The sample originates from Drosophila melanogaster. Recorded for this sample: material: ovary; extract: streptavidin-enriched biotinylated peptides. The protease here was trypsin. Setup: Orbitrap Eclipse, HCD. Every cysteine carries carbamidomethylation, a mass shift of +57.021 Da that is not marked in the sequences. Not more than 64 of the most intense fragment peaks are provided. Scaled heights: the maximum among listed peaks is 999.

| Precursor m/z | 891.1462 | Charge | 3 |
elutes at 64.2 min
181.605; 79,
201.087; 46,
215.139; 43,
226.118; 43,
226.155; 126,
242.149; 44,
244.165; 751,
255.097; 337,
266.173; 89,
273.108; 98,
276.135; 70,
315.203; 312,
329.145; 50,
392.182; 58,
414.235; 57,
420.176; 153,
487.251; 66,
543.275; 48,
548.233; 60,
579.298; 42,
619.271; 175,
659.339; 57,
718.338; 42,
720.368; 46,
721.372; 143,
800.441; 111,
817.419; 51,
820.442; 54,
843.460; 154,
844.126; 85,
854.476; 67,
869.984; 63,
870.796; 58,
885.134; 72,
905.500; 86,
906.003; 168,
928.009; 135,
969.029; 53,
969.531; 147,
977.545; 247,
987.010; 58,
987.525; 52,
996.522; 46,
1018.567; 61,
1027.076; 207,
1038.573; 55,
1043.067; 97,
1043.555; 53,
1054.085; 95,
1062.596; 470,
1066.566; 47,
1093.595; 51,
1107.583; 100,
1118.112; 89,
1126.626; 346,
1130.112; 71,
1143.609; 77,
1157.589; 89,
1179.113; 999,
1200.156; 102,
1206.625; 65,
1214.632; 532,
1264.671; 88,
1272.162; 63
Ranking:
  [Acetyl]-TEFQAVVFAAGRGTRLPEVLGDAPK | 99%
Mods: acetylation on the N-terminus
Bonds covered: 13 of 24
Order not shown by the fragments: A9-R15, L16-E18, V19-L20, G21-D22, P24-K25
Assigned peaks: 226.155 = y_2-H2O | 244.165 = y_2 | 255.097 = b_2-H2O | 273.108 = b_2 | 276.135 = int. FQ | 315.203 = y_3 | 392.182 = a_3 | 420.176 = b_3 | 487.251 = y_5 | 548.233 = b_4 | 619.271 = b_5 | 718.338 = b_6 | 800.441 = y_23³⁺ | 843.460 = y_24³⁺ | 854.476 = y_17²⁺ | 885.134 = p-H2O³⁺ | 928.009 = y_18²⁺ | 969.029 = y_19-NH3²⁺ | 977.545 = y_19²⁺ | 987.010 = b_18²⁺ | 1018.567 = y_20-NH3²⁺ | 1027.076 = y_20²⁺ | 1038.573 = y_10 | 1054.085 = y_21-NH3²⁺ | 1062.596 = y_21²⁺ | 1118.112 = y_22-NH3²⁺ | 1126.626 = y_22²⁺ | 1179.113 = b_22²⁺ | 1200.156 = y_23²⁺ | 1214.632 = b_23²⁺ | 1264.671 = y_24²⁺